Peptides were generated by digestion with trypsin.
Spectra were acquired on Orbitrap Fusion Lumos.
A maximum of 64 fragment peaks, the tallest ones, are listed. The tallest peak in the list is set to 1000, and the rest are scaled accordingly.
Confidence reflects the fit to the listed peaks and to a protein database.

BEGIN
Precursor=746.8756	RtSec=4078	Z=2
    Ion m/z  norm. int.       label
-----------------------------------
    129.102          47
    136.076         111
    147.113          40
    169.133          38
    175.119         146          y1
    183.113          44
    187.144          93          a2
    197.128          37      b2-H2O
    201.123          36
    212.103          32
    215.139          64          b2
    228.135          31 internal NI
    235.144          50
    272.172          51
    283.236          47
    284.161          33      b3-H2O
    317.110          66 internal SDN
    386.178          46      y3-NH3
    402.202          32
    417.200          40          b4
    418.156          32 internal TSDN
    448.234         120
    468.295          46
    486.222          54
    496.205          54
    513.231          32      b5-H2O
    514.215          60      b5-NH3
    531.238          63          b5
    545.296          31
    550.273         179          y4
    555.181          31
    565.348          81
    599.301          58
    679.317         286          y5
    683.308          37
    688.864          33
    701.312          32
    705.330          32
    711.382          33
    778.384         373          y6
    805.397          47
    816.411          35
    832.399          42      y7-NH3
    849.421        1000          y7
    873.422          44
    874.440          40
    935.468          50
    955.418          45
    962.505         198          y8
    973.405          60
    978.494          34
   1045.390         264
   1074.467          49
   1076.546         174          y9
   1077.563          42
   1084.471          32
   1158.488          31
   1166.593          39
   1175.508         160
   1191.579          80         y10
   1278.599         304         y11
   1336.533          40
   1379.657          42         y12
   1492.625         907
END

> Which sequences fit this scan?
LTSDNIAVEFNNR [secure]

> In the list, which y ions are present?
y1, y4, y5, y6, y7, y8, y9, y10, y11 and y12.

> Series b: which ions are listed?
b2, b4 and b5.

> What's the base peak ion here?
Peak m/z 849.421 -> y7: the last 7 residues (AVEFNNR), charge 1+.

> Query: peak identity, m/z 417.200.
The ion b4 gives the peak at m/z 417.200; it corresponds to the first 4 residues (LTSD), charge 1+.